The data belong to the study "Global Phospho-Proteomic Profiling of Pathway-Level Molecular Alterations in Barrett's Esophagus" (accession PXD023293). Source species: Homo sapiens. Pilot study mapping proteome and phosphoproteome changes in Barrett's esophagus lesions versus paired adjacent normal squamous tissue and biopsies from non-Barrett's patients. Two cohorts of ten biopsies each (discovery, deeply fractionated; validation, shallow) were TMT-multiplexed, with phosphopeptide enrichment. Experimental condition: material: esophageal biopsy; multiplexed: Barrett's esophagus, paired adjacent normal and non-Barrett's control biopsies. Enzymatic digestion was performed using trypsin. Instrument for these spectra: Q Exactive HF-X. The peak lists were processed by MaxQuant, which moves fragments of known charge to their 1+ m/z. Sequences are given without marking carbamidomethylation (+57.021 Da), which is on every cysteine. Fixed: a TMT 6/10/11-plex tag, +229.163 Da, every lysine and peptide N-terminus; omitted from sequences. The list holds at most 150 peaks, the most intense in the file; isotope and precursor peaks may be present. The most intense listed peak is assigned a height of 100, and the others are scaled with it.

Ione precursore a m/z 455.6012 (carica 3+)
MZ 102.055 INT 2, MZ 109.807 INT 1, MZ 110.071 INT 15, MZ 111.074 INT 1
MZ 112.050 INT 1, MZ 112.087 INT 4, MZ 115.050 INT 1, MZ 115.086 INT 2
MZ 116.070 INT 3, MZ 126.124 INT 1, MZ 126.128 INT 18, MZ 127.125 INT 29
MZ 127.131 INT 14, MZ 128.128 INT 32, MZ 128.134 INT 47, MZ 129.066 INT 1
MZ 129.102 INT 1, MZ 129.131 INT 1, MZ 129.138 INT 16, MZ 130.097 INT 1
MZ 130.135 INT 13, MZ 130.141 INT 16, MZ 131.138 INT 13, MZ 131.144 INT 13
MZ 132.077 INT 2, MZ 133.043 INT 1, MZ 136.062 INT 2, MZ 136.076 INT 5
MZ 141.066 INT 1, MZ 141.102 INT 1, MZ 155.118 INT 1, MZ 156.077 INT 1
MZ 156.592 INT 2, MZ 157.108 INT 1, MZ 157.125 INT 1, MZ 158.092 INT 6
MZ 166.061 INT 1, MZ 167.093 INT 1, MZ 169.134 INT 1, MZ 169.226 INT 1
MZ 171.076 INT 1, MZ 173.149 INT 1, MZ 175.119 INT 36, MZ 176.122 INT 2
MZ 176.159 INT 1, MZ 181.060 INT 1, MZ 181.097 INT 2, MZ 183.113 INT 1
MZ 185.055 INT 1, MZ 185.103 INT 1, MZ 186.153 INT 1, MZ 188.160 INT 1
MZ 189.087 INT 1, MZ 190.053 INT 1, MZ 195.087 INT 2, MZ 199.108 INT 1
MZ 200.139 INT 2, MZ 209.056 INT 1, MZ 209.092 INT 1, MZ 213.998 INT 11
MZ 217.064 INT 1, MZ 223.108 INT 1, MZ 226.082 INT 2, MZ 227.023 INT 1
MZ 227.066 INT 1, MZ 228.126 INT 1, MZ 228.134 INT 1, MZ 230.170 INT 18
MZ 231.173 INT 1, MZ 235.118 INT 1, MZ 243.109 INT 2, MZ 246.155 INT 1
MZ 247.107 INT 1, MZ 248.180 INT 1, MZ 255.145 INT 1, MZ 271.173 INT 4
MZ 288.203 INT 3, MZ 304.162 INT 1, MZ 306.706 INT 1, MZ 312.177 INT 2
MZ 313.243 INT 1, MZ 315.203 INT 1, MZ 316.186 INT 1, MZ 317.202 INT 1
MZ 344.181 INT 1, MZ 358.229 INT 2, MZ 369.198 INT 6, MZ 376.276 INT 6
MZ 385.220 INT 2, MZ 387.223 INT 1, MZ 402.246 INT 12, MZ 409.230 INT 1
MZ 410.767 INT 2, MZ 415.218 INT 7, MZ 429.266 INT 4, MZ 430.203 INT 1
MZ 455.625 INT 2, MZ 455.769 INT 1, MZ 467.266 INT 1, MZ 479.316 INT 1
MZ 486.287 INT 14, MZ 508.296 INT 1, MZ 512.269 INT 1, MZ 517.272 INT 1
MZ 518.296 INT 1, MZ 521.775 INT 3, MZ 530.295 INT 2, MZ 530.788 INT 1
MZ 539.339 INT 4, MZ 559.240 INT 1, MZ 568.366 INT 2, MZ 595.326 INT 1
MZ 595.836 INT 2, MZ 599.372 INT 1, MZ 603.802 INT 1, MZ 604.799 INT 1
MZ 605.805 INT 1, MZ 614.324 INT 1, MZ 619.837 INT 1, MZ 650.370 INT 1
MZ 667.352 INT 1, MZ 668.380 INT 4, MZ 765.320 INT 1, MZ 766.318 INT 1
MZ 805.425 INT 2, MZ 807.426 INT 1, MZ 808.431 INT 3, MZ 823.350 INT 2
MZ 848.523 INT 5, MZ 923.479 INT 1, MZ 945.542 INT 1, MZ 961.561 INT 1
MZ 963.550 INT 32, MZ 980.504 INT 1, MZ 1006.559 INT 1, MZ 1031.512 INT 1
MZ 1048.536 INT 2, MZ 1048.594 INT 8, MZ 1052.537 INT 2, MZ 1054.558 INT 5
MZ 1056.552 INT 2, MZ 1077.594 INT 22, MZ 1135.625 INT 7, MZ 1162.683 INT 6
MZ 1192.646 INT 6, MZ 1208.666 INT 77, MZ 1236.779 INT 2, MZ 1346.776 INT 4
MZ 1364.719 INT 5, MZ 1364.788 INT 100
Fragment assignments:
175.12 y_1 +R
288.20 y_2 +I
402.25 y_3 +N
517.27 y_4 +D
961.56 y_6 +SK
1048.59 y_7 +S
317.20 b_1 +S
848.52 b_4 +SSK
963.55 b_5 +D
1077.59 b_6 +N
595.84 b_7^2 +I
157.11 y_1-H2O
158.09 y_1-NH3
271.17 y_2-NH3
385.22 y_3-NH3
945.54 b_5-H2O
530.30 b_6-H2O^2
530.79 b_6-NH3^2
1364.79 p
112.09 immonium R-NH3
230.17 whole tag
126.12 reporter
126.13 reporter
127.13 reporter
127.13 reporter
128.13 reporter
128.13 reporter
129.13 reporter
129.14 reporter
130.14 reporter
130.14 reporter
131.14 reporter
131.14 reporter
176.12 y_1+i
231.17 whole tag+i
Top candidate: SSSKDNIR
Match confidence: 99%
Modifications: only the fixed ones
Formula: C51[13C]8H103N15[15N]2O19
Calculated mass: 1363.7825 Da
Error: -0.6 ppm
Cleavages seen: 6 of 7
Species: Homo sapiens
Order not shown by the fragments: S3-K4